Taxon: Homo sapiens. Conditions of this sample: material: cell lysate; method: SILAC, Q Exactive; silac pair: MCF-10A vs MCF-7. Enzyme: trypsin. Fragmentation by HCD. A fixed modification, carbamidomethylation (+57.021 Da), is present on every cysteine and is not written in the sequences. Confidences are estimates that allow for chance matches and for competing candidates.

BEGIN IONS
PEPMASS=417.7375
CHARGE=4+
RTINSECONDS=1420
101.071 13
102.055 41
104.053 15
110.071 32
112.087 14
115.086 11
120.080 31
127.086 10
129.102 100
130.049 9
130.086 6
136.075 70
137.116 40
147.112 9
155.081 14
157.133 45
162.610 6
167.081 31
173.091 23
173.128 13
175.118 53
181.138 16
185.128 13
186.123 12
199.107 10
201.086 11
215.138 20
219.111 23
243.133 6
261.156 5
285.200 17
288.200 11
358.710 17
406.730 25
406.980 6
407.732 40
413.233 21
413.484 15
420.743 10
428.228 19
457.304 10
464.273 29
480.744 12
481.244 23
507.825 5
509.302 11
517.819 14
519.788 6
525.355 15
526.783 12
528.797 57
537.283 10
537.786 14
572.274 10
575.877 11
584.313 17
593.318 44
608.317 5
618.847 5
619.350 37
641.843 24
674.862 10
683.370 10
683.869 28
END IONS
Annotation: 175.118 = y1, 407.732 = y6^2, 464.273 = y7^2, 528.797 = y8^2, 593.318 = y9^2, 641.843 = y10^2, 428.228 = y10^3, 285.200 = b2, 683.370 = b11^2, 519.788 = y8-18^2, 584.313 = y9-18^2, 674.862 = b11-17^2, 413.233 = p-18^4, 413.484 = p-17^4, 101.071 = imm(Q), 102.055 = imm(E), 112.087 = imm(R-17)
Top hit: RKTPEELLRQNQR 99%
Modified residues: none
Formula: C69H122N26O22
Theoretical neutral mass: 1666.9227 Da
Protein match: Charged multivesicular body protein 2a (CHMP2A, O43633)
Residues: 8-20
Measured neutral mass: 1666.921 Da